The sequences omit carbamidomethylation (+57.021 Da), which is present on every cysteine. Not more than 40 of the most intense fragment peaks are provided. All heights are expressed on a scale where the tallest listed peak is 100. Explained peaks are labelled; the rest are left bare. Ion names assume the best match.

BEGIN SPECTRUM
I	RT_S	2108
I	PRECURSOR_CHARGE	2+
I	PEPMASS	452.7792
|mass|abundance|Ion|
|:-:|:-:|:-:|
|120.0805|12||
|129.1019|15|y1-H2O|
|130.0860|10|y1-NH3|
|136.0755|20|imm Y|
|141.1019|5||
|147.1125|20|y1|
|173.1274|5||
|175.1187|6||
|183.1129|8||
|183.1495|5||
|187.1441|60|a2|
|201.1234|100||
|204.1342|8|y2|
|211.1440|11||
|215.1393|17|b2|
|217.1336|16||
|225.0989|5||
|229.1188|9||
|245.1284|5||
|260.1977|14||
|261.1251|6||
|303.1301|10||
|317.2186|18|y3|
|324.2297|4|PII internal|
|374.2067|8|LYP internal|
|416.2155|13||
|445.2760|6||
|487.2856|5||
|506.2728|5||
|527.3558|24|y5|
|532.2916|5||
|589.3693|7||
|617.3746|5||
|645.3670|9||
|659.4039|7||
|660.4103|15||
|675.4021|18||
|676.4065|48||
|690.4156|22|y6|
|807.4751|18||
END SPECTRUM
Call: TLYPIIGK (prob. 99%)
Mods: none
Chemical formula: C44H73N9O11
Calculated monoisotopic mass: 903.5430 Da
Precursor error: +1.0 ppm
Backbone bonds with an ion: 5 of 7
Protein's organism: Mus musculus
Residues whose order the peaks leave open: T1-L2, P4-I5

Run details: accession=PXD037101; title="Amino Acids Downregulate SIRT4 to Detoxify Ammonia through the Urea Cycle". Sample source (organism): Mus musculus. Conditions of this sample: material: liver; extract: carbamyl-lysine peptide immunoenrichment. Peptides were produced with trypsin as the protease. Fragmentation by HCD; spectra measured on Orbitrap Fusion Lumos.